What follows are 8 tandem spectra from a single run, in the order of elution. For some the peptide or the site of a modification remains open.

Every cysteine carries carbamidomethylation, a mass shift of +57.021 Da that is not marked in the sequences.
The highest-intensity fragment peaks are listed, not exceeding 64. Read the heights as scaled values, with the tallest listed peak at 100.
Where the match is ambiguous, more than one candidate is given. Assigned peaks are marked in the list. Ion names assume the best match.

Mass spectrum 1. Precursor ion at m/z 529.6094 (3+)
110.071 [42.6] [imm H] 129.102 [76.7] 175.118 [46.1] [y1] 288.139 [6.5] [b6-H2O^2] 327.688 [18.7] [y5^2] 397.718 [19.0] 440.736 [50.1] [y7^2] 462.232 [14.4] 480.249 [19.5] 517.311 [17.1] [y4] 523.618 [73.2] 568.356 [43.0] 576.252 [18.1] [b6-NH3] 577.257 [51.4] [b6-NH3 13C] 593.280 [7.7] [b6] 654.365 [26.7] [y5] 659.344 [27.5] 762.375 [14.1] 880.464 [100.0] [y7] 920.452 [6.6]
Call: QAHANALPEHQTLR at M+1 - 90%
Formula: C67H108N24O21; Calculated monoisotopic mass: 1584.8121 Da; Bonds covered: 5 of 13; Protein match: Exopolysaccharide transport protein (PP_3127, Q88I74); Protein positions: 200-213; Protein's organism: Pseudomonas putida; Observed mass: 1585.806 Da (M+1 peak)

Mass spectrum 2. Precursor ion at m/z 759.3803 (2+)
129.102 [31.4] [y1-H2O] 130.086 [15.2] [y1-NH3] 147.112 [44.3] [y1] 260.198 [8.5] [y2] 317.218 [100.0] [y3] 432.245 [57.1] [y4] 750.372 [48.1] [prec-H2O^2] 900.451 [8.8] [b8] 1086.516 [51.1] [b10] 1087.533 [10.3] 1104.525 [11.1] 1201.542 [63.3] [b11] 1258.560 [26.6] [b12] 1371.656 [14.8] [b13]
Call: TRASIQNEADN[+0.9840]GLK - 90%
Formula: C61H104N20O25; Calculated monoisotopic mass: 1516.7481 Da; Bonds covered: 5 of 13; Protein match: Peptidyl-prolyl cis-trans isomerase (ppiB, Q88IU6); Protein positions: 66-79; Protein's organism: Pseudomonas putida; Observed mass: 1516.746 Da

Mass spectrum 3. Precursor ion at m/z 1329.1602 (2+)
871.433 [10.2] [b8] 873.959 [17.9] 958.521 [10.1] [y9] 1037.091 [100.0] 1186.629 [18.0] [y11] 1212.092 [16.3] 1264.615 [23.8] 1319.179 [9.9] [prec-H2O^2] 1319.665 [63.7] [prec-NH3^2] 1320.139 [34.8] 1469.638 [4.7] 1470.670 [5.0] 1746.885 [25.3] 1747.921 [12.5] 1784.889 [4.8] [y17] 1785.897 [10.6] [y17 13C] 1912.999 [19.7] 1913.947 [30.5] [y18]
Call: SYALGHIEGAHFADLDRDLSGPVSK at M+2 - 60%
Observed mass: 2656.306 Da (M+2 peak)

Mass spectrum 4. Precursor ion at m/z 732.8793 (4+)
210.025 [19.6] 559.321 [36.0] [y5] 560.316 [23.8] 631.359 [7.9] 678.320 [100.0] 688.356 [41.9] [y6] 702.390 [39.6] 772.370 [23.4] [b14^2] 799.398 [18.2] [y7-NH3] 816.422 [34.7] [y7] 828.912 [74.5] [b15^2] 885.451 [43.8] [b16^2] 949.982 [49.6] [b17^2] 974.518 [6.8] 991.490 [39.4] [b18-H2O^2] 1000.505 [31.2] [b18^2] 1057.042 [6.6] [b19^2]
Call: RSVLEAEN[+0.9840]SAEREALLETLQEGQQVK - 70%
Observed mass: 2927.488 Da

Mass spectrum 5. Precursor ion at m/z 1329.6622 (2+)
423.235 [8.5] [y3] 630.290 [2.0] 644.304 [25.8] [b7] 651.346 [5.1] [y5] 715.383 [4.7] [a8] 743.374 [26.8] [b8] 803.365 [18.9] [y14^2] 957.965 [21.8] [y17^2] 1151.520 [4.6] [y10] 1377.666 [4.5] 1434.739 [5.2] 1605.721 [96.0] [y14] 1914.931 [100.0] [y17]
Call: ALMEAAGVPLVPGYHGEAQDLDTFR at M+1 - 90%
Formula: C118H181N31O37S; Calculated monoisotopic mass: 2656.2955 Da; Bonds covered: 6 of 24; Protein match: Biotin carboxylase (mccA, Q88FM2); Protein positions: 125-149; Protein's organism: Pseudomonas putida; Observed mass: 2657.310 Da (M+1 peak)

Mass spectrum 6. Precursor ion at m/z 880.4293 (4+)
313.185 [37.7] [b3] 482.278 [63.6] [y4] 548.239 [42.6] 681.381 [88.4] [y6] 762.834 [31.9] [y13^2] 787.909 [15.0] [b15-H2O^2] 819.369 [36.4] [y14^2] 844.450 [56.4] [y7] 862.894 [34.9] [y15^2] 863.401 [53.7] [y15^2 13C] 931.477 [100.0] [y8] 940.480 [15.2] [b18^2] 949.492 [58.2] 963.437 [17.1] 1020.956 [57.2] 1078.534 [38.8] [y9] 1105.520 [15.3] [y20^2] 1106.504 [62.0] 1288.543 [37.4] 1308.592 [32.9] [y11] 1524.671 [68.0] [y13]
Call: QALLAFKGDVYTGLDAESLSEDDFSYAQGHLR at M+2 - 90%
Formula: C156H234N40O53; Calculated monoisotopic mass: 3515.6845 Da; Bonds covered: 11 of 31; Protein match: UPF0246 protein PP_1289 (PP_1289, Q88NC3); Protein positions: 78-109; Protein's organism: Pseudomonas putida; Observed mass: 3517.688 Da (M+2 peak)

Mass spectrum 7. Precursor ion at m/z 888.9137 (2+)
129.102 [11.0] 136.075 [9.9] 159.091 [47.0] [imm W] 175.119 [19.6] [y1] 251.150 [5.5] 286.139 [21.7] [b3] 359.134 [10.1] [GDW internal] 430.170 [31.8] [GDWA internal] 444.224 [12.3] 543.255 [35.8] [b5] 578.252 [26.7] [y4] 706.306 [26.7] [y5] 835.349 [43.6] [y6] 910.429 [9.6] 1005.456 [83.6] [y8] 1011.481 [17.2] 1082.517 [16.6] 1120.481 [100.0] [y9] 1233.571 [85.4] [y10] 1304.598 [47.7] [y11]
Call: IGDWALDGLEQGCWR at M+1 - 99%
Formula: C78H114N22O24S; Calculated monoisotopic mass: 1774.8097 Da; Bonds covered: 9 of 14; Protein match: Pseudouridine synthase (rluE, A0A140FWR7); Protein positions: 190-204; Protein's organism: Pseudomonas putida; Observed mass: 1775.813 Da (M+1 peak)

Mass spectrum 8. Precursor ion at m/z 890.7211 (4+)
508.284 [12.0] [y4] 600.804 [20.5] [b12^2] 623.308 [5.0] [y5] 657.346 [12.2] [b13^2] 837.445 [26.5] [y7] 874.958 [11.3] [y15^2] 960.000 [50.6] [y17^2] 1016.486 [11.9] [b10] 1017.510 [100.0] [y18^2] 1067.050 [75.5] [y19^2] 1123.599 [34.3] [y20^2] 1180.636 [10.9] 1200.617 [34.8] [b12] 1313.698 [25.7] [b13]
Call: KVGTTGEEVDLALLVDGLQAEREQGITIDVAYR at M+1 - 65%; or KVGTTGEDIDLALLVDGLQAEREQGITIDVAYR at M+1 - 25%
The evidence is split between these peptides.
Observed mass: 3558.855 Da (M+1 peak)

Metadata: Sampled organism(s): Pseudomonas putida KT2440. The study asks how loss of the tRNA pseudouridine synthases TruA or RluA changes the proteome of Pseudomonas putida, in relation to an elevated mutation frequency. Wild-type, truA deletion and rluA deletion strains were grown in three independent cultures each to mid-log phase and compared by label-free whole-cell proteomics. Sample details: strain: PaW85 (KT2440 isogenic); material: whole cells; genotype: wild type; medium: M9 glucose + casamino acids; time: mid-log phase. The proteins underwent trypsin digestion. Spectra were acquired on LTQ Orbitrap XL.